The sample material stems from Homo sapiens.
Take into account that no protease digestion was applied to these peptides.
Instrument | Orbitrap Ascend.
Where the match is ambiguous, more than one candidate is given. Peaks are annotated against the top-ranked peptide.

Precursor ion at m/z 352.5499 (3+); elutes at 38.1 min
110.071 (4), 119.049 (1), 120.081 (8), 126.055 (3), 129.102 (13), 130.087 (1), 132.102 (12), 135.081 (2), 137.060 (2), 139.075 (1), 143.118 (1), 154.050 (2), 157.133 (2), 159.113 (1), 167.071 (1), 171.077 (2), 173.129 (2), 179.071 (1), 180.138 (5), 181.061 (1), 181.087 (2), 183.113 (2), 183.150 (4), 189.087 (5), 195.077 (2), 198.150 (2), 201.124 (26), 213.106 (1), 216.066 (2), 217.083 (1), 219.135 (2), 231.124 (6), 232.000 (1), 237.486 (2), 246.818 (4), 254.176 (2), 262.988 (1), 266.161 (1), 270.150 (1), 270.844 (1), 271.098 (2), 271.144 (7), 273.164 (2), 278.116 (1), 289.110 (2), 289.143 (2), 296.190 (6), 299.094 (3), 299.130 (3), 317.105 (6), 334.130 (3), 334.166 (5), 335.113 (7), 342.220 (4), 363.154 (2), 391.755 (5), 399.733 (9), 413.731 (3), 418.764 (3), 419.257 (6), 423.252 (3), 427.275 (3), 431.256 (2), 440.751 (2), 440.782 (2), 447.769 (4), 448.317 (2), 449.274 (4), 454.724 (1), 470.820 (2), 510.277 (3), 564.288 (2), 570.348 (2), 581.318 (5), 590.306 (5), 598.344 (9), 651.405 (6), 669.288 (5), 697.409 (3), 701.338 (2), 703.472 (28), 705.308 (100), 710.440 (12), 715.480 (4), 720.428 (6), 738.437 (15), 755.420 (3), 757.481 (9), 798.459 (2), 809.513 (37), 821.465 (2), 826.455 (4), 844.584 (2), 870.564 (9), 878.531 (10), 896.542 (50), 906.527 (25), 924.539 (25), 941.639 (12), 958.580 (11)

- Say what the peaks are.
  - y1 +L, 132.102
- y2 +S, 219.135
- y7^2+, 423.252
- y8 +L, 958.580
- b5, 651.405
- b6 +S, 738.437
- b7^2+ +V, 419.257
- b8 +S, 924.539
- y2-H2O, 201.124
- b6-H2O, 720.428
- b8-H2O, 906.527
- a2, 183.150
- a6, 710.440
- a8, 896.542

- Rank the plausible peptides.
  PLRQRSVSL (0.99)

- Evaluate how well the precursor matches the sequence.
  The deviation from the calculated m/z of 352.5489 is +3.0 ppm.